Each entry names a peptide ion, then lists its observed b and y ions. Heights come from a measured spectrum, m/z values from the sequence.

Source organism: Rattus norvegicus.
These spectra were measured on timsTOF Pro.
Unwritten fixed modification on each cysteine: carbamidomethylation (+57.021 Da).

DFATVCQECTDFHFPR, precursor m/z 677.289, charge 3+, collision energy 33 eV
263.103 | 38.7 = b2
272.172 | 67.1 = y2
334.140 | 19.0 = b3
435.187 | 73.7 = b4
556.299 | 43.1 = y4
604.761 | 50.3 = y9^2
668.791 | 100.0 = y10^2
694.286 | 38.7 = b6
703.367 | 43.8 = y5
748.806 | 94.9 = y11^2
798.340 | 79.5 = y12^2
818.394 | 36.5 = y6
848.864 | 47.4 = y13^2
884.383 | 37.2 = y14^2
919.442 | 24.1 = y7
1079.473 | 29.9 = y8
1208.515 | 27.0 = y9
1336.574 | 39.4 = y10

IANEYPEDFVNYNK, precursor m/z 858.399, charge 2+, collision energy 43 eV
299.171 | 100.0 = b3
428.214 | 62.6 = b4
538.262 | 72.3 = y4
591.277 | 71.1 = b5
637.330 | 28.9 = y5
784.399 | 65.0 = y6
899.426 | 51.8 = y7
932.400 | 27.7 = b8
1028.468 | 32.5 = y8
1125.521 | 59.0 = y9
1288.584 | 25.3 = y10

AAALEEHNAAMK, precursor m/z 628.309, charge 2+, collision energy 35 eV
278.153 | 82.4 = y2
456.245 | 100.0 = b5
534.270 | 57.7 = y5
585.288 | 57.7 = b6
671.329 | 56.5 = y6
722.347 | 84.7 = b7
800.372 | 44.7 = y7
836.390 | 34.1 = b8
907.427 | 40.0 = b9
929.415 | 35.3 = y8
1042.499 | 77.6 = y9
1109.504 | 23.5 = b11
1113.536 | 10.6 = y10

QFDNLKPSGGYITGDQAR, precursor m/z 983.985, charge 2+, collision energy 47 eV
505.204 | 53.1 = b4
618.288 | 28.4 = b5
647.311 | 77.8 = y6
746.383 | 55.6 = b6
760.395 | 85.2 = y7
843.436 | 40.7 = b7
930.468 | 100.0 = b8
1221.586 | 29.6 = y12
1349.681 | 55.6 = y13

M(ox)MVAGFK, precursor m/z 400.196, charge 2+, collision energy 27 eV
279.083 | 44.8 = b2
294.181 | 59.0 = y2
351.203 | 60.0 = y3
422.240 | 60.0 = y4
521.308 | 63.8 = y5
652.349 | 100.0 = y6

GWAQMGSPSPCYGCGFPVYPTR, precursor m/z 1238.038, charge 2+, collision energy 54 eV
373.219 | 67.8 = y3
443.204 | 75.9 = b4
536.283 | 60.9 = y4
574.244 | 49.4 = b5
631.266 | 40.2 = b6
635.351 | 10.3 = y5
718.298 | 70.1 = b7
732.404 | 59.8 = y6
879.472 | 100.0 = y7
902.383 | 65.5 = b9
936.494 | 43.7 = y8
999.435 | 56.3 = b10
1096.524 | 55.2 = y9
1153.546 | 32.2 = y10

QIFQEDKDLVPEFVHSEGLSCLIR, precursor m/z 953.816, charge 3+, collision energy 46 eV
401.287 | 44.8 = y3
474.253 | 45.6 = y8^2
517.277 | 56.8 = b4
559.280 | 100.0 = b9^2
586.298 | 88.8 = y10^2
635.832 | 78.4 = y11^2
648.350 | 19.2 = y5
761.346 | 72.0 = b6
761.434 | 27.2 = y6
795.396 | 48.8 = b13^2
818.455 | 44.0 = y7
822.414 | 56.8 = y14^2
871.948 | 64.8 = y15^2
913.460 | 50.4 = b15^2
928.490 | 38.4 = y16^2
947.498 | 16.8 = y8
956.976 | 40.8 = b16^2
1034.530 | 52.8 = y9
1050.051 | 44.0 = y18^2
1106.550 | 28.8 = b19^2
1107.565 | 68.0 = y19^2
1117.552 | 44.0 = b9
1150.066 | 60.8 = b20^2
1171.589 | 64.8 = y10
1216.621 | 30.4 = b10
1309.650 | 88.8 = y22^2
1643.821 | 66.4 = y14

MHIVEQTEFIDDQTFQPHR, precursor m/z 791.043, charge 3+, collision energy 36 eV
269.107 | 40.7 = b2
382.191 | 49.3 = b3
409.231 | 73.6 = y3
457.236 | 62.2 = y7^2
514.749 | 100.0 = y8^2
610.302 | 30.0 = b5
614.805 | 50.7 = b10^2
684.358 | 51.4 = y5
729.832 | 50.7 = b12^2
738.360 | 47.1 = b6
766.860 | 75.0 = y12^2
785.405 | 29.3 = y6
839.408 | 34.3 = b7
844.385 | 57.1 = b14^2
913.464 | 33.6 = y7
945.935 | 45.0 = y15^2
968.451 | 52.9 = b8
995.469 | 33.6 = y16^2
1028.491 | 39.3 = y8
1052.011 | 65.0 = y17^2
1099.005 | 42.8 = b18^2
1115.519 | 22.9 = b9
1120.540 | 33.6 = y18^2
1143.518 | 31.4 = y9
1228.603 | 6.4 = b10
1343.630 | 24.3 = b11